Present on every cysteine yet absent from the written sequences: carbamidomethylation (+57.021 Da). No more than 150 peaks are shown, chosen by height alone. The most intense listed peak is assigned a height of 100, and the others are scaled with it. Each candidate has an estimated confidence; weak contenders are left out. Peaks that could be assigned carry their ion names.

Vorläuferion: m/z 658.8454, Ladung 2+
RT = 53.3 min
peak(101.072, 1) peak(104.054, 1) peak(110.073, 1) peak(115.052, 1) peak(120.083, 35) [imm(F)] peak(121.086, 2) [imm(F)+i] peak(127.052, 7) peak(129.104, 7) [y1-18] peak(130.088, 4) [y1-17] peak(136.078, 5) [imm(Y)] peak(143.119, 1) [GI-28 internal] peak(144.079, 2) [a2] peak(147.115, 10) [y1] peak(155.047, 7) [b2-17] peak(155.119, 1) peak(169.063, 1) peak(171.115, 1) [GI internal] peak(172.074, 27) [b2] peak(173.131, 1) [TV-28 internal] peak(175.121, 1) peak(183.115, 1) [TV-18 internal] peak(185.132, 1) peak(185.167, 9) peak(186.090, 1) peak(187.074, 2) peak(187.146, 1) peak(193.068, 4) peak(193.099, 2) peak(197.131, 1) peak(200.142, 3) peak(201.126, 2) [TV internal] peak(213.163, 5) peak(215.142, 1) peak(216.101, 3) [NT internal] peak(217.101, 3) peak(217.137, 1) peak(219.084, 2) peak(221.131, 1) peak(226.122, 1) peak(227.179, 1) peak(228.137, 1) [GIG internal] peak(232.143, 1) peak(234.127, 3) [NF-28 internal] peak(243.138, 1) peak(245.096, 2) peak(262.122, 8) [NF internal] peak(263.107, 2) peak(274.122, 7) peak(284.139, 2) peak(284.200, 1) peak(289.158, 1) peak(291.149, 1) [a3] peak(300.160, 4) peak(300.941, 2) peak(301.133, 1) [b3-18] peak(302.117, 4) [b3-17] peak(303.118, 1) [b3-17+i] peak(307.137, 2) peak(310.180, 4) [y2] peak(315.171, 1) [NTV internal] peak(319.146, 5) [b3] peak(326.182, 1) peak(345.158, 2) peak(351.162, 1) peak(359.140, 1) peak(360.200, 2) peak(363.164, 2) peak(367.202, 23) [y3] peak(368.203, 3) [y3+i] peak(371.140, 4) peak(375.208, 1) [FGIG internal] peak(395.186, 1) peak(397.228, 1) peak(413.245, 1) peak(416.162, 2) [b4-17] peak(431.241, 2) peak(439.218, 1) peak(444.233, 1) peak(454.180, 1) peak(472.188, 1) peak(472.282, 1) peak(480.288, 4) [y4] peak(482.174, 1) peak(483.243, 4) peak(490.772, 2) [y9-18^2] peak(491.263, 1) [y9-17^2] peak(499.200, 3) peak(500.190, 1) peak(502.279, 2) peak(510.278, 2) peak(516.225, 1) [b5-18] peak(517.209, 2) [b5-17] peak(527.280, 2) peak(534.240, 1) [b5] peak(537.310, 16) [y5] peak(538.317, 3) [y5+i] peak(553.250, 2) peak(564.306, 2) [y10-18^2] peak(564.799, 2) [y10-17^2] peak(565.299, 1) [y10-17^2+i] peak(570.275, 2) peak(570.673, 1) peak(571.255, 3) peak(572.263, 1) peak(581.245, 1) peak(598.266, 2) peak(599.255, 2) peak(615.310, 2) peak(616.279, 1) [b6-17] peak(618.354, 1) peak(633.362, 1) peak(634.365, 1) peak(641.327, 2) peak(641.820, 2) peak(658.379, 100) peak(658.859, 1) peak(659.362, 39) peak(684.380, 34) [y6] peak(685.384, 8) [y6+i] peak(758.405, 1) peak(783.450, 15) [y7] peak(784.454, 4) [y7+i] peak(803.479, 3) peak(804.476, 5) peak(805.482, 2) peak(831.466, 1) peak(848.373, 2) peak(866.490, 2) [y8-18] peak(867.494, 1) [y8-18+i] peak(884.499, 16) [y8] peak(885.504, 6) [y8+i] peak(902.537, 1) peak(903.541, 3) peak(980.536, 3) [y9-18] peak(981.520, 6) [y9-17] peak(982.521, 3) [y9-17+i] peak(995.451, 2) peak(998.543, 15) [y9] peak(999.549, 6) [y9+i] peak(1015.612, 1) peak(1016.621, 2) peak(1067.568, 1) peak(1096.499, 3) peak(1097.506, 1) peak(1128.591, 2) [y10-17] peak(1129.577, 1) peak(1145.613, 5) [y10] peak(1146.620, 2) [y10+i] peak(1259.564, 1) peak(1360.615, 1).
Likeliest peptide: GNFNTVFGIGYK, probability 0.99
Precursor error: +15.3 ppm; Bonds covered: 10 of 11; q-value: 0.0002; Source protein: BMP family protein (RAK27_06530, A0AAW9JUP6); Neutral mass: 1315.676 Da; Order not shown by the fragments: G1-N2
Likely co-fragmented peptide: EGILVGISSGAAIK [z=2] - b2 187.074, b3 300.160, b4 413.245, y7 633.362, y10 902.537

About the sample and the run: Sample details: material: bacterial cells; medium: meat simulation medium; time: exponential growth phase. Digestion enzyme: trypsin. Note that the data were acquired on Q Exactive HF-X with HCD fragmentation.